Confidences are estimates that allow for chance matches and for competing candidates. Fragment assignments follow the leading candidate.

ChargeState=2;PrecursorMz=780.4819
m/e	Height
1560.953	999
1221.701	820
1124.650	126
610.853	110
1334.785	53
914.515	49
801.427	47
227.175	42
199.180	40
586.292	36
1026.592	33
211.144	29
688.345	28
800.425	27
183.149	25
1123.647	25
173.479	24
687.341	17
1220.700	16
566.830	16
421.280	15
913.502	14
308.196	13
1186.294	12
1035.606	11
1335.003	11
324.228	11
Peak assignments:
586.292 y6
687.341 y7
800.425 y8
913.502 y9
1026.592 y10
1123.647 y11
1220.700 y12
610.853 y12++
227.175 b2
199.180 a2
Best hit: LLLPPLLLTPRAGDA (good, 90%)
Formula: C73H126N18O19
Theoretical neutral mass: 1558.9447 Da
Precursor error: +2.9 ppm
Matched intensity: 14%
Protein: Prokineticin-2 (PROK2, Q9HC23)
Precursor neutral mass: 1558.949 Da

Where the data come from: Sample species: Homo sapiens. The sample: run type: fraction series; strain: SK-N-MC expressing HLA-A*02:01; material: cells; health: Ewing sarcoma; treatment: untreated; extract: HLA class I peptides (bb7.2 immunoprecipitation); fraction: 7. The peptides under study were measured in the absence of a protease digestion step. Instrument of acquisition: Orbitrap Fusion.